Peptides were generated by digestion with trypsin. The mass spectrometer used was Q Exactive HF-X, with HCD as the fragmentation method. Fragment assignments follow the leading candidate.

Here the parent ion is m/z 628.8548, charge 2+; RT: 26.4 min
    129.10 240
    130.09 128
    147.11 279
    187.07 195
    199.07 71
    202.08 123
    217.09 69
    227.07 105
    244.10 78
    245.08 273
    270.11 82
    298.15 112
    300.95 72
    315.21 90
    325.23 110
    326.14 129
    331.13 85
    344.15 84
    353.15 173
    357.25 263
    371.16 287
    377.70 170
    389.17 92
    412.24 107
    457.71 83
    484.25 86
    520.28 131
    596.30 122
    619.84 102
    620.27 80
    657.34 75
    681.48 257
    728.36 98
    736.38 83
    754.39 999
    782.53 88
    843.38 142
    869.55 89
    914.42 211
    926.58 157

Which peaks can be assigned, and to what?
147.11 (y1), 357.25 (y3), 681.48 (y6), 782.53 (y7), 869.55 (y8), 926.58 (y9), 202.08 (b3), 331.13 (b4), 129.10 (y1-H2O), 130.09 (y1-NH3), 619.84 (prec-H2O++), 244.10 (internal GGE), 325.23 (internal PVK)

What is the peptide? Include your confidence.
SGGEGSTPVKPIK [very strong, 99%]

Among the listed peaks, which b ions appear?
b3 and b4.

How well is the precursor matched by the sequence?
The computed m/z is 628.8459; the error is therefore +14.2 ppm.